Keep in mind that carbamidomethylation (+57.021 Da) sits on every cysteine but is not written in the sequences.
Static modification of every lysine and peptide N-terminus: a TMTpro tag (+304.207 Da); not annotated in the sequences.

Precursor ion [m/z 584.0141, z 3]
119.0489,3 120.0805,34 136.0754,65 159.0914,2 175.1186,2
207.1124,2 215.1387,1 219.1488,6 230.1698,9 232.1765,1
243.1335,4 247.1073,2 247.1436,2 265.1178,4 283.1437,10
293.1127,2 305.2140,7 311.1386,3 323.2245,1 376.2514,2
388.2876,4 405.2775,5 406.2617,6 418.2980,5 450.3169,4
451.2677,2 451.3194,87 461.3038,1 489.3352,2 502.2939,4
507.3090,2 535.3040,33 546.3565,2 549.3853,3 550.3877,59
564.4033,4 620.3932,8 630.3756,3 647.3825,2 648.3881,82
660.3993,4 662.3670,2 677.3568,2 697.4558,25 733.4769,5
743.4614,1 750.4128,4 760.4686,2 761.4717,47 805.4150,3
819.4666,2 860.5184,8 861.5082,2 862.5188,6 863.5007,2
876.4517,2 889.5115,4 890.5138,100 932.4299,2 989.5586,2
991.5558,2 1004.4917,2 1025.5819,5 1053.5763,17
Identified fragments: y1 +K at 451.32, y2 +V at 550.39, y3 +F at 697.46, y4 +Y at 860.52, y5 +E at 989.56, b1 +T at 406.26, b2 +E at 535.30, b3 +L at 648.39, b4 +L at 761.47, b5 +E at 890.51, b6 +Y at 1053.58, b3-H2O at 630.38, b4-H2O at 743.46, a2 at 507.31, a3 at 620.39, a4 at 733.48, a5 at 862.52, a6 at 1025.58, int EL-CO at 215.14, int FV-CO at 219.15, int EL at 243.13, int FV at 247.14, int EY-CO at 265.12, int YF-CO at 283.14, int EY at 293.11, int YF at 311.14, imm F at 120.08, imm Y at 136.08, whole tag at 305.21
Candidate sequences:
- TELLEYFVK, very high
Chemical formula: C71[13C]14H134N12[15N]4O22 | Precursor mass error: -0.3 ppm | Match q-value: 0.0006 | Order taken from the database: none

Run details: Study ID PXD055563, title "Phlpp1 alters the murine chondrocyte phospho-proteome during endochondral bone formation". Species: Mus musculus. Digestion protease: trypsin. Instrument used: Orbitrap Fusion Lumos.